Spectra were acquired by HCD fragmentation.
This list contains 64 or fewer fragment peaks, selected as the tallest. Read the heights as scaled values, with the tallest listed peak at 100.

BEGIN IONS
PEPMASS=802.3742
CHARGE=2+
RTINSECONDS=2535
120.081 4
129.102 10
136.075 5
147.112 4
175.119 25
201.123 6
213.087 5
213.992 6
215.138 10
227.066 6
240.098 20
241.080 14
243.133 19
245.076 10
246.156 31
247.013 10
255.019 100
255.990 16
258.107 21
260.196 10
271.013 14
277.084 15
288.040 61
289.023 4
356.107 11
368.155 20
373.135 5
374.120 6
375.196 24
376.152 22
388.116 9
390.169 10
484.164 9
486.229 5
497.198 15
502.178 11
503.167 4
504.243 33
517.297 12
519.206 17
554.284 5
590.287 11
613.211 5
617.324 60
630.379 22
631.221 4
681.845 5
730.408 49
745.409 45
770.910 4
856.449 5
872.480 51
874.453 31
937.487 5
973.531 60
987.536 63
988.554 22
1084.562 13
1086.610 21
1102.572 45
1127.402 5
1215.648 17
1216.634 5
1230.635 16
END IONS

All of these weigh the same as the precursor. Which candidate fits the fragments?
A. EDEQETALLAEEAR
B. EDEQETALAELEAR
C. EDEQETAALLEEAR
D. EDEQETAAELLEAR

(C)

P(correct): 99%
Matched peaks:
617.32,y5
973.53,y9
872.48,y8
730.41,y6
1102.57,y10
504.24,y4
246.16,y2
175.12,y1
375.20,y3
1230.64,y11
1084.56,y10-H2O
356.11,b3-H2O
502.18,b4
245.08,b2
484.16,b4-H2O
374.12,b3
227.07,b2-H2O
373.14,internal DEQ
486.23,y4-H2O
613.21,b5-H2O
631.22,b5